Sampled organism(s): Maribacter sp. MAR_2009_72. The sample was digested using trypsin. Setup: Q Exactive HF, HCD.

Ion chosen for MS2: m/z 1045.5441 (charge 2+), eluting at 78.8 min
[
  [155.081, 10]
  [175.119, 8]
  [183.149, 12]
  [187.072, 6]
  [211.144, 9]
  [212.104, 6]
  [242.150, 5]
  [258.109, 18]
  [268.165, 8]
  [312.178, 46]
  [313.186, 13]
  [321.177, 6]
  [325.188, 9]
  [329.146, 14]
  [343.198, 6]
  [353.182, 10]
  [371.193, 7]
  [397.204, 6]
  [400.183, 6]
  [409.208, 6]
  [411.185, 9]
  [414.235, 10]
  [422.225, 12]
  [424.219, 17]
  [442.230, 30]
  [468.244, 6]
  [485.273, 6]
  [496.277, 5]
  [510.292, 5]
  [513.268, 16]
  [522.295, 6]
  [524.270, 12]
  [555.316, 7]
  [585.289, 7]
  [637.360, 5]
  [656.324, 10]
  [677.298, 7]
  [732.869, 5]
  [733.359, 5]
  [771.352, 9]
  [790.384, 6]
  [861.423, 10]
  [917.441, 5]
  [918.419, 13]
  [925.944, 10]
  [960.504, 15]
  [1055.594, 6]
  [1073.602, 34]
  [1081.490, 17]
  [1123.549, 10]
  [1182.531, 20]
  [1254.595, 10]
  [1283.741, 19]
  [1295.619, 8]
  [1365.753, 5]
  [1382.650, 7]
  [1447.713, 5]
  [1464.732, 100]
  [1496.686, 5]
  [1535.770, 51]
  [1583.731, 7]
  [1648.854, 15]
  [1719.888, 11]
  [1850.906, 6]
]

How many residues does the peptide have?
Residue count: 19.

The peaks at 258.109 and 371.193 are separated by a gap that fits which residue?
The spacing of 113.084 matches leucine or isoleucine (L/I), whose residue mass is 113.084.

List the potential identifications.
EGAIAIAPIMYVALSYDHR
Match confidence: very high

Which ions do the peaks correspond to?
175.119 = y1, 183.149 = int(PI-28), 187.072 = b2, 211.144 = int(PI), 242.150 = int(GAI), 258.109 = b3, 312.178 = y2, 313.186 = int(GAIA), 343.198 = a4, 353.182 = b4-18, 371.193 = b4, 414.235 = a5, 424.219 = b5-18, 442.230 = b5, 555.316 = b6, 677.298 = y5, 732.869 = y12^2+, 790.384 = y6, 861.423 = y7, 1123.549 = y9, 1254.595 = y10, 1447.713 = y12-17, 1464.732 = y12, 1535.770 = y13, 1648.854 = y14, 1719.888 = y15